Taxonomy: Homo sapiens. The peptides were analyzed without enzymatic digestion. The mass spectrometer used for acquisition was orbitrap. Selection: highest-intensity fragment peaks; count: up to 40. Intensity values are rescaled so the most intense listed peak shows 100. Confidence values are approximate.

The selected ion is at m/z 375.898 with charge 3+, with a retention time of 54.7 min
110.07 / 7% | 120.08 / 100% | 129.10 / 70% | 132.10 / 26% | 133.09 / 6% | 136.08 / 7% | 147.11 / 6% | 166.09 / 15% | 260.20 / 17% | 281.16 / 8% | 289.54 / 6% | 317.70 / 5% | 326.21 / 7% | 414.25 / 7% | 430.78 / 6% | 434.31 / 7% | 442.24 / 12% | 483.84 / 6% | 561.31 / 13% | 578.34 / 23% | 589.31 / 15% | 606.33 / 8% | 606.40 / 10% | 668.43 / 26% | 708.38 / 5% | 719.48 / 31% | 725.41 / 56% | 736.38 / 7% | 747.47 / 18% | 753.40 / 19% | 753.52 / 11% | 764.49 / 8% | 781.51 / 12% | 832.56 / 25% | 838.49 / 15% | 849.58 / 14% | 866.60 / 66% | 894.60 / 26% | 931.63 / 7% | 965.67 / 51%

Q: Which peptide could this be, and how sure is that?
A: KRSSFFIKI (0.99)

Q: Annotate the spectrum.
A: 120.08 (imm. F) | 132.10 (y1) | 260.20 (y2) | 442.24 (b4-NH3) | 578.34 (a5) | 589.31 (b5-NH3) | 606.33 (b5) | 725.41 (a6) | 736.38 (b6-NH3) | 753.40 (b6)

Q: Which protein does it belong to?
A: Protein 4.1 (EPB41, P11171), residues 443 to 451.